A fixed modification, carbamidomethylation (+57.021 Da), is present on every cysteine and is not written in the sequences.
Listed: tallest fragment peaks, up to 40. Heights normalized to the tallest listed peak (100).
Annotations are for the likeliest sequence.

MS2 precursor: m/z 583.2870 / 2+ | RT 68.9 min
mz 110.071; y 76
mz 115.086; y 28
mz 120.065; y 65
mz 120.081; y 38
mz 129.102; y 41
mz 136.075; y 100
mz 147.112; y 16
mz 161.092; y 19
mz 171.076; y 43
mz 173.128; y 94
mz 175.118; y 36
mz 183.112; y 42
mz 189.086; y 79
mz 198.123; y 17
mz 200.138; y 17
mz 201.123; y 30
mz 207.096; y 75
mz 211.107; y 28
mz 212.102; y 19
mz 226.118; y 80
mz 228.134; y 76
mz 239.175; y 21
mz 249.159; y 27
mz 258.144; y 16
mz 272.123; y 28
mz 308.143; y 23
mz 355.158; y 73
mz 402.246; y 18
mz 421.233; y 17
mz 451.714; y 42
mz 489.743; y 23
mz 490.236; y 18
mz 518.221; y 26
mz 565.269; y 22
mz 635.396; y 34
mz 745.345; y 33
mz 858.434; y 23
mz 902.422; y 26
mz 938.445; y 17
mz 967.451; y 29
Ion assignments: y1 (120.065) | imm(Y) (136.075) | y2-H2O (189.086) | a2 (200.138) | y2 (207.096) | b2-NH3 (211.107) | b2 (228.134) | y3 (308.143) | int(PQE) (355.158) | y4 (421.233) | int(PQEY) (518.221) | b5-NH3 (565.269) | b6 (745.345) | b7 (858.434) | y8 (938.445)
Proposed peptides:
1. LNPQEYLTST - 99%
Calculated mass: 1164.5663 Da
Precursor error: -5.8 ppm
Share of listed intensity explained: 44%
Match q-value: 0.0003
Neutral mass: 1164.559 Da
Termini: one end was not made by the enzyme

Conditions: The origin of the sample is Homo sapiens. Experimental condition: strain: Expi293F; material: purified recombinant PBAF complex bound to acetylated nucleosome; treatment: DSS cross-linking with ADP-BeF3. Digest: trypsin. The measurements used Q Exactive as the mass spectrometer and HCD for fragmentation.